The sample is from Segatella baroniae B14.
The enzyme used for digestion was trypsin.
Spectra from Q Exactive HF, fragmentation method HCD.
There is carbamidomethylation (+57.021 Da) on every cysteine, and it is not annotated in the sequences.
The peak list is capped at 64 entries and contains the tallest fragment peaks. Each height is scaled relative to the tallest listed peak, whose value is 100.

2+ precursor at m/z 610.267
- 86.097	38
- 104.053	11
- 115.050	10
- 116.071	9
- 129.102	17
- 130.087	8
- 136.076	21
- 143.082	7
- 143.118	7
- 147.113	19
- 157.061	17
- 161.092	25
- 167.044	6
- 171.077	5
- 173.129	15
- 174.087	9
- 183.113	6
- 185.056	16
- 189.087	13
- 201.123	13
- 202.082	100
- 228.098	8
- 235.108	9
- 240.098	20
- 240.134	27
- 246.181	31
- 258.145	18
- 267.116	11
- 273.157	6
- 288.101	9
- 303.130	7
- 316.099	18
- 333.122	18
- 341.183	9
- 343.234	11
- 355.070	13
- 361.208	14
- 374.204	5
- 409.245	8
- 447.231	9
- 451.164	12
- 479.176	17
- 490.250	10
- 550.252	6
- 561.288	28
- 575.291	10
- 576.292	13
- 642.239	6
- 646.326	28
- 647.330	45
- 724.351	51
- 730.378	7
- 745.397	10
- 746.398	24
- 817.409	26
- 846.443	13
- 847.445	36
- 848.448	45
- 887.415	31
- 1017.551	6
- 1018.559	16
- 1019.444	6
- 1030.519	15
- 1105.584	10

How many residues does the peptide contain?
10 residues.

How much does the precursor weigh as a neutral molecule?
It comes to 1218.519 Da, via (m/z − 1.00728) × 2.

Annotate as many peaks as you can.
y_1 = 147.113, y_2 = 246.181, y_3 = 361.208, y_4 = 490.250, y_5 = 561.288, y_6 = 724.351, y_7 = 887.415, b_2 = 202.082, b_3 = 333.122, y_1-H2O = 129.102, y_1-NH3 = 130.087, b_2-NH3 = 185.056, b_3-NH3 = 316.099, a_2 = 174.087, internal YAED = 479.176, imm M = 104.053, imm Y = 136.076

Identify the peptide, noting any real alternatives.
SNMYYAEDVK, probability 0.99
Further peaks fit a co-eluting peptide: LSGLTVAQANSR, charge 2, m/z 608.83; its peaks: b_2 = 201.123, b_3 = 258.145, y_4 = 447.231, y_5 = 575.291, y_6 = 646.326, y_7 = 745.397, y_8 = 846.443